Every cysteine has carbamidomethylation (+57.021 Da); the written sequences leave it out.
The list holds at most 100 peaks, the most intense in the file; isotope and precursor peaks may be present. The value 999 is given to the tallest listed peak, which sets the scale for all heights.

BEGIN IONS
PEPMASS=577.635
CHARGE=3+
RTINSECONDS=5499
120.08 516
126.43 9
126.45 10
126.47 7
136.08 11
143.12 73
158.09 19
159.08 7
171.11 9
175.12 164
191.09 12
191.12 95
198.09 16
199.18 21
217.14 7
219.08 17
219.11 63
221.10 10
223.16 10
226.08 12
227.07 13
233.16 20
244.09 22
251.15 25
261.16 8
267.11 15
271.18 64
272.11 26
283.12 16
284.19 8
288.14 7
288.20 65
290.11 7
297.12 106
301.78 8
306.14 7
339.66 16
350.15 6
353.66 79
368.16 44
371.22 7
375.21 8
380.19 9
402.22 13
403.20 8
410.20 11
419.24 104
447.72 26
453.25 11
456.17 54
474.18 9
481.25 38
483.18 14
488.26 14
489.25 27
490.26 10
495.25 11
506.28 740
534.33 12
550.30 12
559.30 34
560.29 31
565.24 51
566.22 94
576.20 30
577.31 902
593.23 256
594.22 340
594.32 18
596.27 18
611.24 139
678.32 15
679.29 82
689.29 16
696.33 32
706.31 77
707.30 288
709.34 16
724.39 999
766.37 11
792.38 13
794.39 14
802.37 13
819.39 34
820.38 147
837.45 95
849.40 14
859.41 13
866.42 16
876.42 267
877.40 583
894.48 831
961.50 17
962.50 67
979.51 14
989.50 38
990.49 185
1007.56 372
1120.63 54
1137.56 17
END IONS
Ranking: {"QDTEHLLGIFASMLR": "99%"}
Modifications: none | Chemical formula: C76H123N21O23S | Calculated mass: 1729.8821 Da | Share of listed intensity explained: 75% | Cleavages seen: 11 of 14 | Protein: Beta-catenin-like protein 1 N-terminal domain-containing protein (SMACR_08676, A0A8S8ZMN8) | Position in protein: 453-467 | Species: Sordaria macrospora | Observed mass: 1729.883 Da | Order not fixed by the main ion series: Q1-D2, T3-E4, F10-A11
Fragment matches: int(LG-CO) = 143.12, y1-NH3+ = 158.09, int(AS) = 159.08, int(LG) = 171.11, y1+ = 175.12, int(SM-CO) = 191.09, int(FA-CO) = 191.12, int(SM) = 219.08, int(FA) = 219.11, int(HL-CO) = 223.16, b2-H2O+ = 226.08, b2-NH3+ = 227.07, int(IF-CO) = 233.16, b2+ = 244.09, int(HL) = 251.15, int(IF) = 261.16, int(EH) = 267.11, y2-NH3+ = 271.18, int(ASM-H2O) = 272.11, int(LLG) = 284.19, y2+ = 288.20, int(ASM) = 290.11, b5-H2O++ = 297.12, int(FAS) = 306.14, int(TEH-H2O) = 350.15, b6-H2O++ = 353.66, int(TEH) = 368.16, int(EHL) = 380.19, y3-NH3+ = 402.22, int(ASML) = 403.20, b7-H2O++ = 410.20, y3+ = 419.24, b8++ = 447.72, b4-H2O+ = 456.17, b4+ = 474.18, int(DTEH) = 483.18, y4-H2O+ = 488.26, y4-NH3+ = 489.25, b9-H2O++ = 495.25, y4+ = 506.28, y5-H2O+ = 559.30, y5-NH3+ = 560.29, b5-H2O+ = 593.23, b5-NH3+ = 594.22, b5+ = 611.24, b6-H2O+ = 706.31, b6-NH3+ = 707.30, y6+ = 724.39, b7-H2O+ = 819.39, b7-NH3+ = 820.38, y7+ = 837.45, b8-H2O+ = 876.42, b8-NH3+ = 877.40, y8+ = 894.48, b9-H2O+ = 989.50, b9-NH3+ = 990.49, y9+ = 1007.56, b10-NH3+ = 1137.56

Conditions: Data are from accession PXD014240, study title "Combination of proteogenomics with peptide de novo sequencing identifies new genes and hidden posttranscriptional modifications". organism=Sordaria macrospora. Recorded for this sample: strain: R19027 (wild type); genotype: wild type; genome: PRJNA391581; material: mycelium; time: 7 days; medium: BMM liquid medium; method: trypsin digestion, pH 8. The proteins had been digested by trypsin.